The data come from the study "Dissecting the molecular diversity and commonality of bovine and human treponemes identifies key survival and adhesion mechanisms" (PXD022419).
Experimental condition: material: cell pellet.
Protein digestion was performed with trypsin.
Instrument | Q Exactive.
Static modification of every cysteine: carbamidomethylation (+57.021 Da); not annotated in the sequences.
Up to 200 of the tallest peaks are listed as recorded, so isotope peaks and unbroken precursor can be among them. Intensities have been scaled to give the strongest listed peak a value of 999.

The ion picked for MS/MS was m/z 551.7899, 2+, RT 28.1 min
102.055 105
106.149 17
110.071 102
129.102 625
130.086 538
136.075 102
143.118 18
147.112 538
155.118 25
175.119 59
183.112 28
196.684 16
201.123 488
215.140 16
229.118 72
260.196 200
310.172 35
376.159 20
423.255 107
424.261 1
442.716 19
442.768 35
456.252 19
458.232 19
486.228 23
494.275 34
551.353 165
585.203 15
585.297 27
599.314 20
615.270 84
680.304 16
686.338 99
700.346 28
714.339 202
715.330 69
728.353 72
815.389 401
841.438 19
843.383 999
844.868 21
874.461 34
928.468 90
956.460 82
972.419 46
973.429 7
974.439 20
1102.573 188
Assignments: 147.11 = y1; 260.20 = y2; 874.46 = y7; 494.28 = y8++; 229.12 = b2; 456.25 = b4; 585.30 = b5; 714.34 = b6; 843.38 = b7; 956.46 = b8; 129.10 = y1-H2O; 130.09 = y1-NH3; 201.12 = a2; 815.39 = a7; 928.47 = a8; 1102.57 = parent; 486.23 = int. AREE; 102.06 = E immonium
Proposed peptide: DIAREEEIK
Confidence: firm
Elemental formula: C46H79N13O18 | Monoisotopic mass: 1101.5666 Da | Mass error: -1.2 ppm | Explained intensity: 78% | Cleavages seen: 7 of 8 | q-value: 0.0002